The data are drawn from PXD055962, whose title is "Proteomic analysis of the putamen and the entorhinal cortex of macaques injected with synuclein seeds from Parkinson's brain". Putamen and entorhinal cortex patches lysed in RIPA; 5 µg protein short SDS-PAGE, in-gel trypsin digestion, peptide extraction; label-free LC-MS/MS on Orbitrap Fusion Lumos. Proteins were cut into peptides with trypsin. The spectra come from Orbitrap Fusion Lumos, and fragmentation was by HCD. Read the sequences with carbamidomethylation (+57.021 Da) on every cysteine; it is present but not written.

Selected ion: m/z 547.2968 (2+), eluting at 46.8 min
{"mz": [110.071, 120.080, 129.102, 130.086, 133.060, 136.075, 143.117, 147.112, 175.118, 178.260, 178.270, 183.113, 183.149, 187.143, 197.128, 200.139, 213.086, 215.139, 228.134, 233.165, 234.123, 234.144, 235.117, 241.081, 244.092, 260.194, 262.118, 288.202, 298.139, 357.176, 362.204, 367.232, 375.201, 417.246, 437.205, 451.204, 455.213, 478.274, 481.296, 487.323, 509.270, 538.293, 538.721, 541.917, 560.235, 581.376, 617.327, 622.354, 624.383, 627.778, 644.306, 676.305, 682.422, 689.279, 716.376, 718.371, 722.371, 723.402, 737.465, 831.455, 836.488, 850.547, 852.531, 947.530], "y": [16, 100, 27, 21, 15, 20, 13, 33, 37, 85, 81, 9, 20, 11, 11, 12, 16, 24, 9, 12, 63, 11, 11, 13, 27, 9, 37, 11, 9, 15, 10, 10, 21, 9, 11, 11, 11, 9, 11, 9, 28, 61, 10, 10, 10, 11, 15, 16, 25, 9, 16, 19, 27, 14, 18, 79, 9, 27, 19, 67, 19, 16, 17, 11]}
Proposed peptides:
1) QELTLFQSK | very strong, 99%
Mods: none | Monoisotopic mass: 1092.5815 Da | Share of listed intensity explained: 26% | Cleavages seen: 7 of 8 | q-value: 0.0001
Fragment matches: 120.080 = immonium F | 129.102 = y1-H2O | 130.086 = y1-NH3 | 147.112 = y1 | 234.144 = y2 | 241.081 = b2-NH3 | 362.204 = y3 | 455.213 = b4-NH3 | 509.270 = y4 | 538.293 = p-H2O²⁺ | 622.354 = y5 | 723.402 = y6 | 836.488 = y7
Looks chimeric with: NFITAEELR, charge 2, m/z 546.79; its peaks: 175.118 = y1 | 262.118 = b2 | 288.202 = y2 | 375.201 = b3 | 417.246 = y3 | 617.327 = y5 | 718.371 = y6 | 831.455 = y7